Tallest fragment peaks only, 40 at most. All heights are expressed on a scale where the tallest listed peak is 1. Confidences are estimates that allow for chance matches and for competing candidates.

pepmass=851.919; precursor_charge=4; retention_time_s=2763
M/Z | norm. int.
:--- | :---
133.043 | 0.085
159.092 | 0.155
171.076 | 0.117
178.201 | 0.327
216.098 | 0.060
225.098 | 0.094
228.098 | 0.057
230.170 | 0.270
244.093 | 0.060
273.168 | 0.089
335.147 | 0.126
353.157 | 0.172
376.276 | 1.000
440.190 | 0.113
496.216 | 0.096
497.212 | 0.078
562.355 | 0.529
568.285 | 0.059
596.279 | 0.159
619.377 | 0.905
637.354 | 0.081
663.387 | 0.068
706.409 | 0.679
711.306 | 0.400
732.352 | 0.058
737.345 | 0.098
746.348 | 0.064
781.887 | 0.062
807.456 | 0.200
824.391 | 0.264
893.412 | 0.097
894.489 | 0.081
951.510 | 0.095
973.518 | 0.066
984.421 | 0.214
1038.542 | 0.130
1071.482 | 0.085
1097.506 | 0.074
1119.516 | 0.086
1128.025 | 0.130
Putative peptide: SQHSGVDIC(cam)INNAGM(ox)ARPDTLLSGSTSGWK(tmt) - very likely, 95%
PTMs: carbamidomethylation on C9, oxidation on M15 and a TMT 6/10/11-plex tag on K30
Elemental formula: C139[13C]4H231N42[15N]O49S2
Theoretical neutral mass: 3403.6452 Da
Explained intensity: 80%
Bonds covered: 17 of 29
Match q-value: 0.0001
Protein: Dehydrogenase/reductase SDR family member 11 (Dhrs11, Q3U0B3)
Position in protein: 86-115
Taxon: Mus musculus
Residues the ladder does not order: S1-Q2, N11-L22
Fragment ions:
376.28 → y1
619.38 → y3
706.41 → y4
562.36 → y2
711.31 → b7
230.17 → cleaved tag
824.39 → b8
984.42 → b9
807.46 → y5
353.16 → b3
596.28 → b6
159.09 → immonium W
1038.54 → y8
335.15 → b3-H2O
440.19 → b4
951.51 → y7
225.10 → HS internal
273.17 → y2-NH3++
133.04 → immonium C(cam)
894.49 → y6
497.21 → b5
1097.51 → b10
216.10 → b2
568.29 → a6

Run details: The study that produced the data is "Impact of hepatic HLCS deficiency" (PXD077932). The material is from Mus musculus. Cleavage enzyme: trypsin. Fragment spectra were generated by HCD and measured on Orbitrap Fusion Lumos.